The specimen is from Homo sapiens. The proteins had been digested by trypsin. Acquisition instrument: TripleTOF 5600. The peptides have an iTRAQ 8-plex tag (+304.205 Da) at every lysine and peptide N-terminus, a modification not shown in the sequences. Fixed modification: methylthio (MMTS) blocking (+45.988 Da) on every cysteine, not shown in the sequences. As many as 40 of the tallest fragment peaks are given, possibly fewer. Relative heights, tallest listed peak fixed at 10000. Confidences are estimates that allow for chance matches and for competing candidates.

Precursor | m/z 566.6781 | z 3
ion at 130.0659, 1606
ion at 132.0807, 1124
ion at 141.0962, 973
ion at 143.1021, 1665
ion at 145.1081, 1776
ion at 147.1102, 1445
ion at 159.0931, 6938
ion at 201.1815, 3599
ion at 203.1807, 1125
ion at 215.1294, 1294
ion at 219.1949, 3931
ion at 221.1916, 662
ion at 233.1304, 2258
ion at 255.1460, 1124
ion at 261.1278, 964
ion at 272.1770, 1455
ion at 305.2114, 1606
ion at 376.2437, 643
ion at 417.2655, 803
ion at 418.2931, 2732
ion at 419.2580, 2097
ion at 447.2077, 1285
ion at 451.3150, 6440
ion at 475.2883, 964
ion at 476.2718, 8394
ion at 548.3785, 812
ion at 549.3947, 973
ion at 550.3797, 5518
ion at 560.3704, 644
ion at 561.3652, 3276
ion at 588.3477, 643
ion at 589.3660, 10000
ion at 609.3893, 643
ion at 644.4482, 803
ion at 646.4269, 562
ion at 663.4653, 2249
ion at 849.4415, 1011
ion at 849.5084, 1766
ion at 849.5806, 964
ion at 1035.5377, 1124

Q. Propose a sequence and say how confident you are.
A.
  NGIPYWIVK: 99%

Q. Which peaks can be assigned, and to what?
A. 159.0931: Imm-W, 305.2114: tag ion, 419.2580: b1, 451.3150: y1, 476.2718: b2, 550.3797: y2, 561.3652: a3, 589.3660: b3, 646.4269: y3-NH3, 663.4653: y3, 849.5084: precursor 2+, 1035.5377: b6

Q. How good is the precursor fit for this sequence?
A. The m/z should be 566.6781 in theory, so the error is -0.1 ppm.